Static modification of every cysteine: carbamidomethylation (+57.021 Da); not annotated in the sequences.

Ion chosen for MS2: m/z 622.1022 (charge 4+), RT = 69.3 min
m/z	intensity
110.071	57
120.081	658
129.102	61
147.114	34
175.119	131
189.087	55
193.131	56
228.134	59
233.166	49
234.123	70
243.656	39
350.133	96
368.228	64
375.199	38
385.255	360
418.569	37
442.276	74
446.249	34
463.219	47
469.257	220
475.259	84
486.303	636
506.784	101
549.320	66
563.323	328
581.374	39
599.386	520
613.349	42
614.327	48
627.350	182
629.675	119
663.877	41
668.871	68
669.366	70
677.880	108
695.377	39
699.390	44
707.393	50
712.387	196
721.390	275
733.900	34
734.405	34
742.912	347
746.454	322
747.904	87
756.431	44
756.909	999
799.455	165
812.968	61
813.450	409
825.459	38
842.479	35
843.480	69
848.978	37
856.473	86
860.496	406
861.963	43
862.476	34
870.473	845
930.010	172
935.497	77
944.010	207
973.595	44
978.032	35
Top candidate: RIGTADRELIQTSALNFLTPLR (99%)
Formula: C109H185N33O33
Calculated mass: 2484.3813 Da
Backbone bonds with an ion: 13 of 21
Order not fixed by the main ion series: R1-D6, R7-L9, P20-L21
Fragment matches: {"immonium F": 120.081, "y1": 175.119, "internal TS": 189.087, "y3++": 193.131, "internal LN": 228.134, "y4++": 243.656, "y3-NH3": 368.228, "internal LNF": 375.199, "y3": 385.255, "b11+++": 418.569, "y4": 486.303, "b9++": 506.784, "b10++": 563.323, "y5-H2O": 581.374, "y5": 599.386, "b6": 614.327, "b11++": 627.350, "b17+++": 629.675, "b12-H2O++": 668.871, "b12-NH3++": 669.366, "b12++": 677.880, "b13-H2O++": 712.387, "b13++": 721.390, "y6": 746.454, "b14-H2O++": 747.904, "b14++": 756.909, "b15++": 813.450, "y7-H2O": 842.479, "y7-NH3": 843.480, "y7": 860.496, "b16-NH3++": 861.963, "b16++": 870.473, "b17-NH3++": 935.497, "b17++": 944.010}

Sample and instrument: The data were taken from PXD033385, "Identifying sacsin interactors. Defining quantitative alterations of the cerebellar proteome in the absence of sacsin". Species in the dataset: Homo sapiens and Mus musculus. Sample conditions: strain: C57BL/6; material: cerebellum; genotype: Sacs knockout; extract: whole tissue lysate (8 M urea); method: Orbitrap Exploris 480. Digest: trypsin. Fragmentation was carried out by HCD.